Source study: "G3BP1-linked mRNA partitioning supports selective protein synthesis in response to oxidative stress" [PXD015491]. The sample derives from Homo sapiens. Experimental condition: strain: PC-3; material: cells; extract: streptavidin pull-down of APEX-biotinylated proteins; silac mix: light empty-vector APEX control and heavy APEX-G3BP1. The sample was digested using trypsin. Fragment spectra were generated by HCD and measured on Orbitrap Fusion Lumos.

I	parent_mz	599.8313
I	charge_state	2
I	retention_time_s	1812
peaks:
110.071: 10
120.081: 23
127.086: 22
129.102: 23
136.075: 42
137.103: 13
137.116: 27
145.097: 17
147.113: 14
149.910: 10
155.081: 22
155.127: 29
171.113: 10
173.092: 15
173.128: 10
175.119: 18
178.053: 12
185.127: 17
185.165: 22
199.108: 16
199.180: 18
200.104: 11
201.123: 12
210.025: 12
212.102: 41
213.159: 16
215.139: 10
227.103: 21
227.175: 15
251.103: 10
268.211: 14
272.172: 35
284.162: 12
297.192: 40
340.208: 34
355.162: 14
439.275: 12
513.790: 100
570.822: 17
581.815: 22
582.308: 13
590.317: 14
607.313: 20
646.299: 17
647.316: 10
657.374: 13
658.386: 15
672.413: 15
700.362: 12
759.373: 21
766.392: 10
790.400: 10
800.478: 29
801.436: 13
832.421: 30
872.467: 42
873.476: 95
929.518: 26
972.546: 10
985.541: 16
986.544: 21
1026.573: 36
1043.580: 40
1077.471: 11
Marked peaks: 136.075: immonium Y, 137.116: y1-H2O+, 145.097: a2+, 155.081: b2-H2O+, 155.127: y1+, 173.092: b2+, 268.211: y2+, 355.162: internal-PEQ, 513.790: y8++, 672.413: y5+, 800.478: y6+, 929.518: y7+, 1026.573: y8+
Putative peptide: ATPEQYQILK[Label:13C(6)15N(2)] - confident, 99%
Modifications: a heavy SILAC label on K10; Mass error: -0.4 ppm; Matched intensity: 28%; Cleavages seen: 6 of 9; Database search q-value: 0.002; Protein match: Farnesyl pyrophosphate synthase (FDPS, P14324); Residues: 344-353